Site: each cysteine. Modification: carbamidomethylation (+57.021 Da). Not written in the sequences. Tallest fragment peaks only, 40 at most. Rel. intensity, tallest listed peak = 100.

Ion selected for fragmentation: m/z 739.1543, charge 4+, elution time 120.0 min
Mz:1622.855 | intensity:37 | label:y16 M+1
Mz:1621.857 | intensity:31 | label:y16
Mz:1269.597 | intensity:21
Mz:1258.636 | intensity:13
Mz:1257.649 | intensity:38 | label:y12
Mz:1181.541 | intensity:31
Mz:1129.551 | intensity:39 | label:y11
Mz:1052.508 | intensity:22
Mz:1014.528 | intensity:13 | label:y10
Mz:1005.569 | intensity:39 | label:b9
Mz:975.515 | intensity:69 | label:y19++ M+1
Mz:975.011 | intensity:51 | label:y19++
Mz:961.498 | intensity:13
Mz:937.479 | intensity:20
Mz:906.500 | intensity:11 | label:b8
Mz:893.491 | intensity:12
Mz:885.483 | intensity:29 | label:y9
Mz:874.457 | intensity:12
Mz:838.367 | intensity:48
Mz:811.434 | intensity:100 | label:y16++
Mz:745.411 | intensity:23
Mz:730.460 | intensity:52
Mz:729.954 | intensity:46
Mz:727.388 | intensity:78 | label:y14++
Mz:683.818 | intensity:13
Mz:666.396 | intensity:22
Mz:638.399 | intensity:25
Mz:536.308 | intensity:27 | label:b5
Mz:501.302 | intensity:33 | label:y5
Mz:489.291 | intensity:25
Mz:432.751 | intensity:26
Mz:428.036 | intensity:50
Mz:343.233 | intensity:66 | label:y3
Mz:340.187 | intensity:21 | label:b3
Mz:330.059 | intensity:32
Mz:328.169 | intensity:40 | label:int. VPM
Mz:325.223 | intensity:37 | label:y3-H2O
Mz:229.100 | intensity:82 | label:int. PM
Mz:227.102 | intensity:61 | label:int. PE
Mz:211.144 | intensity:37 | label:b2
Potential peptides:
1. IPEPVKNQVPMVPAPVKDEGPMVSAPVK, fairly confident
Chemical formula: C133H221N33O38S2; Explained intensity: 65%; Bond coverage: 13 of 27; Observed mass: 2952.588 Da; Order not shown by the fragments: I1-P2, P4-V5, K6-Q8, P10-V12, P13-A14, P15-V16, G20-V23, S24-A25, P26-K28

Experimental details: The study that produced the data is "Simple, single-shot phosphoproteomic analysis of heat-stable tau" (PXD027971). Species listed for the study: Macaca mulatta and Rattus norvegicus. Conditions of this sample: material: dorsolateral prefrontal cortex; time: 28.6 years of age; age group: aged; extract: heat-stable fraction, total lysate (unenriched). Digestion enzyme: trypsin. Run on Q Exactive.